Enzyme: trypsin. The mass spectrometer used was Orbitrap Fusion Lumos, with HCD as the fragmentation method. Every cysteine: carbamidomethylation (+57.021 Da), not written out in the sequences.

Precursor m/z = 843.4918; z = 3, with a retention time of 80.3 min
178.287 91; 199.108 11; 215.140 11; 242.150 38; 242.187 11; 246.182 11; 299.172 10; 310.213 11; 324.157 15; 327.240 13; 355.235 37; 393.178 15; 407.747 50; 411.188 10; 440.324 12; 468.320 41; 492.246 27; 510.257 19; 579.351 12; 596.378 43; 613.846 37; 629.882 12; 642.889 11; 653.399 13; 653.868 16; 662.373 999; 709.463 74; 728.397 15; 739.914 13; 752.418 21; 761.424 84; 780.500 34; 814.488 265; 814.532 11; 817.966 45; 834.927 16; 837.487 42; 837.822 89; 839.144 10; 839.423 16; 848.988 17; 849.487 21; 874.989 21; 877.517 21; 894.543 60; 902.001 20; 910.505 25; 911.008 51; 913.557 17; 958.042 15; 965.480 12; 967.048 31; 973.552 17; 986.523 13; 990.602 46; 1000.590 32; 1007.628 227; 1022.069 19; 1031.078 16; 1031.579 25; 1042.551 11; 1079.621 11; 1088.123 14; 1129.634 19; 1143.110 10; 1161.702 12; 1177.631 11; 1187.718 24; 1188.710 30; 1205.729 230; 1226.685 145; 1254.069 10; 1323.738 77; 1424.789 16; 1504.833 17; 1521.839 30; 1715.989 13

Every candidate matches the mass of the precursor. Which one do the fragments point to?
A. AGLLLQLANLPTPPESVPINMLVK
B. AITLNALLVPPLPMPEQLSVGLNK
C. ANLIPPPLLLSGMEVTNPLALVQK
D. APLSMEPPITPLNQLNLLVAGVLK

The answer is A. b and y ions matched to peaks: 27 for A, 0 for B, 1 for C and 0 for D.

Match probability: 99%
Annotated peaks:
PT internal 199.11
b3 242.15
y2 246.18
LAN internal 299.17
VPI internal 310.21
PPE internal 324.16
a4 327.24
b4 355.24
y7²⁺ 407.75
PPES internal 411.19
a5 440.32
b5 468.32
PPESV internal 510.26
b6-NH3 579.35
b6 596.38
y11²⁺ 613.85
y12²⁺ 662.37
b7 709.46
y14-H2O²⁺ 752.42
y14²⁺ 761.42
b8 780.50
y7 814.49
y15²⁺ 817.97
parent-H2O³⁺ 837.49
parent-NH3³⁺ 837.82
y16²⁺ 874.99
b9-NH3 877.52
b9 894.54
y17-NH3²⁺ 902.00
y17²⁺ 910.51
y17²⁺ isotope 911.01
y8 913.56
y18-H2O²⁺ 958.04
y18²⁺ 967.05
b10-NH3 990.60
y9 1000.59
b10 1007.63
y19-H2O²⁺ 1022.07
y19²⁺ 1031.08
y19²⁺ isotope 1031.58
y10 1129.63
b12-H2O 1187.72
b12-NH3 1188.71
b12 1205.73
y11 1226.69
y12 1323.74
y13 1424.79
y14 1521.84